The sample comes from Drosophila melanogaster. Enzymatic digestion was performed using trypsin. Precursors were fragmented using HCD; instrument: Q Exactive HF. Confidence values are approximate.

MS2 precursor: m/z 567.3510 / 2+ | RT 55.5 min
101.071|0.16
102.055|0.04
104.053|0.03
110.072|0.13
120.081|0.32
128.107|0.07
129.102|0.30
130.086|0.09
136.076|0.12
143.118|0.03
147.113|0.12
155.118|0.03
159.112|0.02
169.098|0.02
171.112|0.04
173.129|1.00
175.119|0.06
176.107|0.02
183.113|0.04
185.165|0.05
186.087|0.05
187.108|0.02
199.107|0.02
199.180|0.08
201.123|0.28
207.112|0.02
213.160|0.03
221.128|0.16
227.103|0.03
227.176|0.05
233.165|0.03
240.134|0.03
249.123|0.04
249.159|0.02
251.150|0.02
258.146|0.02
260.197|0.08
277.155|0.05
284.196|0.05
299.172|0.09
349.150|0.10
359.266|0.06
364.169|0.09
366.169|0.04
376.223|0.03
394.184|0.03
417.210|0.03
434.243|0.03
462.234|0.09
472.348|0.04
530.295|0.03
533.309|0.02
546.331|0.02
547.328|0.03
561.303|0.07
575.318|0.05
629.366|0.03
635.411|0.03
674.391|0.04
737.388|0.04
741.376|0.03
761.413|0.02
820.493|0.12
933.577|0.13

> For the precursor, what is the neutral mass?
The expression (m/z − 1.00728) × 2 evaluates to 1132.687 Da.

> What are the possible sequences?
TVLGQYLVLK
ID confidence: 0.99

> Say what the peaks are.
101.071 = imm Q, 129.102 = y1-H2O+, 130.086 = y1-NH3+, 136.076 = imm Y, 143.118 = int LG-CO, 147.113 = y1+, 171.112 = int LG, 173.129 = a2+, 183.113 = b2-H2O+, 185.165 = int VL-CO, 186.087 = int GQ, 201.123 = b2+, 213.160 = int VL, 249.159 = int YL-CO, 260.197 = y2+, 277.155 = int YL, 299.172 = int LGQ, 349.150 = int GQY, 359.266 = y3+, 376.223 = int YLV, 462.234 = int LGQY, 472.348 = y4+, 635.411 = y5+, 820.493 = y7+, 933.577 = y8+

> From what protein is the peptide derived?
Barrier-to-autointegration factor (baf, Q9VLU0), residues 45 to 54.

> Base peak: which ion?
The peak at m/z 173.129 is a2+: the first 2 residues (TV), charge 1+, minus CO.